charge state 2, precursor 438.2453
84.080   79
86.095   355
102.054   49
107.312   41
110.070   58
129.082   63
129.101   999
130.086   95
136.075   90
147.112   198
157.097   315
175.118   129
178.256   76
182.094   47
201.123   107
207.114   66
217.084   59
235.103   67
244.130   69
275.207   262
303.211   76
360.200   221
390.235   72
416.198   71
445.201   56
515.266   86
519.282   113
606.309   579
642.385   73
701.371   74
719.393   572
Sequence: GVLSEDKK
Est. probability: 99%
Precursor mass error: +0.1 ppm; Bonds covered: 6 of 7; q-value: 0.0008; Measured neutral mass: 874.476 Da; Residues whose order the peaks leave open: G1-V2
Peak identities:
* 84.080 = Imm-K-NH3
* 86.095 = Imm-L/I
* 102.054 = Imm-E
* 129.101 = a2
* 130.086 = y1-NH3
* 147.112 = y1
* 157.097 = b2
* 201.123 = int LS
* 217.084 = int SE
* 244.130 = int DK
* 275.207 = y2
* 360.200 = y6++
* 390.235 = y3
* 519.282 = y4
* 606.309 = y5
* 719.393 = y6

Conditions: Experimental condition: organism: Saccharomyces cerevisiae. Proteins were cut into peptides with trypsin. Peptide fragmentation: HCD.